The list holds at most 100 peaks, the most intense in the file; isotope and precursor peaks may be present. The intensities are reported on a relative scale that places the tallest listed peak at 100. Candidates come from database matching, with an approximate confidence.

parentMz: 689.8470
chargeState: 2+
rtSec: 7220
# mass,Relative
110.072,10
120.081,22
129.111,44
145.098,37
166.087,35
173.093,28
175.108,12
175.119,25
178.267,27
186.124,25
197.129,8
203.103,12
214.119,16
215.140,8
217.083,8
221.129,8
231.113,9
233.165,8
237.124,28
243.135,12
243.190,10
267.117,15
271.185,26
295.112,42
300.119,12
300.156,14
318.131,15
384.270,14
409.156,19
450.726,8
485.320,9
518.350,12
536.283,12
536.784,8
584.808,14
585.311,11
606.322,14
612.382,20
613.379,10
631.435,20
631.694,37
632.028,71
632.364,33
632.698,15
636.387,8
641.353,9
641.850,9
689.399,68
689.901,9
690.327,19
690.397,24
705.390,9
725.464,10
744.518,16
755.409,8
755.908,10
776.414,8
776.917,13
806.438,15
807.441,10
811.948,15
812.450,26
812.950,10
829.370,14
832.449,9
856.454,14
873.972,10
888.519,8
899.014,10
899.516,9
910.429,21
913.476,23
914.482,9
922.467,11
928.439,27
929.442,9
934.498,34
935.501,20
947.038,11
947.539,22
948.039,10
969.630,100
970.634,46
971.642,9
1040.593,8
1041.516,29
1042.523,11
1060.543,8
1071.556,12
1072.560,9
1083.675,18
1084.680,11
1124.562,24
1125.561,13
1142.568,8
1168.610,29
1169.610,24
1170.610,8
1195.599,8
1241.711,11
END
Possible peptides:
1) TTDVTSHSVLTAF (confidence 0.99)
Modifications: none
Precursor error: +1.3 ppm
Share of listed intensity explained: 17%
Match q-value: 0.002
Taxon: Rhizobium etli
Termini: one end was not made by the enzyme
Fragment matches:
mz,ion
166.09,y1
237.12,y2
203.10,b2
318.13,b3
829.37,b8
928.44,b9
1041.52,b10
1142.57,b11
300.12,b3-H2O
910.43,b9-H2O
1124.56,b11-H2O
1195.60,b12-H2O
175.11,a2
110.07,imm(H)
120.08,imm(F)
929.44,b9 iso1
1042.52,b10 iso1
1125.56,b11-H2O iso1

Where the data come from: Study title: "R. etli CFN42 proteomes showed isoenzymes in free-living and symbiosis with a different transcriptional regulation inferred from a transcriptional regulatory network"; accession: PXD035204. The sample was sourced from Rhizobium etli CFN 42. Experimental condition: strain: CFN42; material: free-living cells; setting: free-living culture; time: 6 h growth; medium: minimal medium with ammonium chloride and succinate. Cleaved with trypsin. Setup: LTQ, HCD.